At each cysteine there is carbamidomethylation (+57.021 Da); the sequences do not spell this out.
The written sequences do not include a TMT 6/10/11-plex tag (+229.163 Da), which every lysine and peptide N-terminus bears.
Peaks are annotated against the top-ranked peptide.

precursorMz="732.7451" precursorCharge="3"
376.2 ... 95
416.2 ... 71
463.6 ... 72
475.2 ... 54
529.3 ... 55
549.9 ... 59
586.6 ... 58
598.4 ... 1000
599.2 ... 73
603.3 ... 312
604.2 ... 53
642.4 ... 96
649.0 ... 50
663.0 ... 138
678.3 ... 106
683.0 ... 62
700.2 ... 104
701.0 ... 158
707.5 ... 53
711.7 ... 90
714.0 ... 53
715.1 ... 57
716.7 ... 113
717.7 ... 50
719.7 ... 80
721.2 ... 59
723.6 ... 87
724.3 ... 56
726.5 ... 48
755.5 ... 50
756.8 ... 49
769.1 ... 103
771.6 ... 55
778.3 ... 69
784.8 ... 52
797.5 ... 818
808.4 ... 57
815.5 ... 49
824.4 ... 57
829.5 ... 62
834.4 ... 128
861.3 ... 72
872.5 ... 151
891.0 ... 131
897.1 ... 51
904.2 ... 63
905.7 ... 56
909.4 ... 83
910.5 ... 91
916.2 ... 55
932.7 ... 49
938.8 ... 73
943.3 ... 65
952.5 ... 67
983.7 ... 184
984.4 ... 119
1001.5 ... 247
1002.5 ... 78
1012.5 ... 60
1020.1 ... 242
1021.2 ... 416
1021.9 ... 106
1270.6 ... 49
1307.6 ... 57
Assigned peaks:
376.2 y1 +K
475.2 y2 +V
603.3 y3 +Q
815.5 y5 +PD
872.5 y6 +G
1001.5 y7 +E
1270.6 y10 +PGD
714.0 y11++ +R
834.4 y13++ +LQ
891.0 y14++ +L
416.2 b1 +W
529.3 b2 +L
642.4 b3 +L
598.4 b8++
663.0 b9++ +E
797.5 b12++ +GPD
909.4 b5-NH3
604.2 y3 M+1
1002.5 y7 M+1
Candidates:
1) WLLQRPGDEGPDQVK [99%]
PTMs: only the fixed ones
Mass error: +1.4 ppm
Matched intensity: 49%
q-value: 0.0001
Source protein: Semaphorin-3G (SEMA3G, Q9NS98)
Position in protein: 614-628
Taxon: Homo sapiens
Order not fixed by the main ion series: P6-D8, P11-D12

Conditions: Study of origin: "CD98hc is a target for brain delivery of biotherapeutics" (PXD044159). This one is from Homo sapiens. Enzyme: trypsin. These are CID spectra acquired on Orbitrap Fusion. Fragment masses are of low resolution, good to about 0.5 m/z.